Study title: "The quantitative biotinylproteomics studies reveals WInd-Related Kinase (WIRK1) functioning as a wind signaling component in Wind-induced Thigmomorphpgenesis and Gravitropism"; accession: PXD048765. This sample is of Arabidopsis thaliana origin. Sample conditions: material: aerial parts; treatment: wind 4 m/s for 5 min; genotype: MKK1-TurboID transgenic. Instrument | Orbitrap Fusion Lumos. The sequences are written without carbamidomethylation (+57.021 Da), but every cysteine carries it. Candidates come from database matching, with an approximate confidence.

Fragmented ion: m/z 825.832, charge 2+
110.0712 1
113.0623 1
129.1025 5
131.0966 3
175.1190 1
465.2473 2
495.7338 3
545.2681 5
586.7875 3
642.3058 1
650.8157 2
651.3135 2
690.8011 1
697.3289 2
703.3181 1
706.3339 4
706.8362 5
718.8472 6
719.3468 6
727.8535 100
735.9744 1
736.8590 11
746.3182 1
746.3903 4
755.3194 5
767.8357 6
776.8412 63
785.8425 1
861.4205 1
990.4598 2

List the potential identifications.
#1 AT(ph)QT(ph)VEDSSRSGPR	99%

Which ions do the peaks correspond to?
175.1190: y1, 495.7338: y9²⁺, 545.2681: y10²⁺, 586.7875: y11-H3PO4²⁺, 650.8157: y12-H3PO4²⁺, 651.3135: y12-H3PO4²⁺ isotope, 690.8011: y12-H2O²⁺, 746.3903: y7, 776.8412: precursor-H3PO4²⁺, 861.4205: y8, 990.4598: y9

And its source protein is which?
Photosystem II reaction center protein H (psbH, P56780), residues 2 to 15.

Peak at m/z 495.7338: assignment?
Identity of m/z 495.7338: y9²⁺ - the last 9 residues (EDSSRSGPR), charge 2+.

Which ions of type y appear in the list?
y1, y7, y8, y9 and y10.